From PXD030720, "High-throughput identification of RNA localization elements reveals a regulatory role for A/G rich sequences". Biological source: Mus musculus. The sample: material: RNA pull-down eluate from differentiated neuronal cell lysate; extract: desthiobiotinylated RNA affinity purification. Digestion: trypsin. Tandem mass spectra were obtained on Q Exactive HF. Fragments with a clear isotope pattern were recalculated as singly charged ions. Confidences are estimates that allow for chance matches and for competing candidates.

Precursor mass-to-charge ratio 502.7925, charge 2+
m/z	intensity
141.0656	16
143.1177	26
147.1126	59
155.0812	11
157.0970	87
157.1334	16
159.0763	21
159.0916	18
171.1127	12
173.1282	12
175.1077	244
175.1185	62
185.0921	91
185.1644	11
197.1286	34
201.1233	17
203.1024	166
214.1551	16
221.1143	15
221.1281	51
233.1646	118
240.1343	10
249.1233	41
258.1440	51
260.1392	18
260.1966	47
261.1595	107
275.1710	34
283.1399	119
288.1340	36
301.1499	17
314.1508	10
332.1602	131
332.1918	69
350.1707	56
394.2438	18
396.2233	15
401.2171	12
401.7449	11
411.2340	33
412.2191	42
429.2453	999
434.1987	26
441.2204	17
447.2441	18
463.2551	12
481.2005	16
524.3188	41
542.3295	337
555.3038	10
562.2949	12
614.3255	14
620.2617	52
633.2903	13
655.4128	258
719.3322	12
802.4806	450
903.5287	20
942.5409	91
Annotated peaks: 147.11 y1 | 275.17 y2 | 332.19 y3 | 429.25 y4 | 542.33 y5 | 655.41 y6 | 802.48 y7 | 401.74 y7^2+ | 903.53 y8 | 203.10 b2 | 350.17 b3 | 463.26 b4 | 258.14 y2-NH3 | 411.23 y4-H2O | 412.22 y4-NH3 | 185.09 b2-H2O | 332.16 b3-H2O | 175.11 a2 | 155.08 PG internal | 221.13 TF-CO internal | 233.16 FL-CO internal | 249.12 TF internal | 261.16 FL internal | 283.14 PGQ internal | 396.22 LPGQ internal
Best hit: TTFLLPGQK [99%]
PTMs: none
Formula: C47H77N11O13
Monoisotopic mass: 1003.5702 Da
Error: +0.2 ppm
Share of listed intensity explained: 80%
Bonds covered: 8 of 8
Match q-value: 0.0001
Protein match: Rho guanine nucleotide exchange factor 10-like protein (Arhgef10l, A2AWP8)
Residues: 1054-1062
Taxon: Mus musculus
Neutral mass: 1003.570 Da